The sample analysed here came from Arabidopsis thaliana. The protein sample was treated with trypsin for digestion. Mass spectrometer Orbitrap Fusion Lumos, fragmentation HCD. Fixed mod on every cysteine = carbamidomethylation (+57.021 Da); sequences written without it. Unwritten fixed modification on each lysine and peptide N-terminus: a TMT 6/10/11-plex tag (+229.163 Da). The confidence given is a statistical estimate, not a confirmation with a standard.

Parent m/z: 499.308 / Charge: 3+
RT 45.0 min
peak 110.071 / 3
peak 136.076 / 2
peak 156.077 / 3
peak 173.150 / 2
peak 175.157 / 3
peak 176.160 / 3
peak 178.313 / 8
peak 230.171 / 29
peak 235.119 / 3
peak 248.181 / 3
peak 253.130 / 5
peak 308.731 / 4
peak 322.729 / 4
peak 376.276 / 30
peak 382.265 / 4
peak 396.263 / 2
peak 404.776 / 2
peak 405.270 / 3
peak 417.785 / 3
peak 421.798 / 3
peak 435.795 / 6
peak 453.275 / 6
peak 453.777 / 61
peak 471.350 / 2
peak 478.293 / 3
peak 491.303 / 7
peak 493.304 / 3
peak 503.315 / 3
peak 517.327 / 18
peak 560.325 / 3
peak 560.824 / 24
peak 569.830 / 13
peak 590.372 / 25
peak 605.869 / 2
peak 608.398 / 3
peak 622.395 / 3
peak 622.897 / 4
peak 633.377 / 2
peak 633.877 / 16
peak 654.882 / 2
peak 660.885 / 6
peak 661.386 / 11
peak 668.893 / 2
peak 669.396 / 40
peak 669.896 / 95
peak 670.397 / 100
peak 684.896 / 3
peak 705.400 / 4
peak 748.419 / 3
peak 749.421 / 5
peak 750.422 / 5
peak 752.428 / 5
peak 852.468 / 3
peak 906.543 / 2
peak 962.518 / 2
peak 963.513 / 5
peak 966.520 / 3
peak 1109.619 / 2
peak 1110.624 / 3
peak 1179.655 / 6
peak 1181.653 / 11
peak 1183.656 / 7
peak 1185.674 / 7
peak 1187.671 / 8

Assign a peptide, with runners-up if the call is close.
GKFDVDK
Estimated confidence: 99%

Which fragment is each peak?
intact tag	230.171
b2^2	322.729
y1	376.276
b3^2	396.263
b4^2	453.777
y2	491.303
parent-H2O^3	493.304
b5^2	503.315
b6^2	560.824
y3	590.372
y4	705.400
y5	852.468
b4	906.543

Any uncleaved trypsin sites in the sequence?
After K2; 1 in total.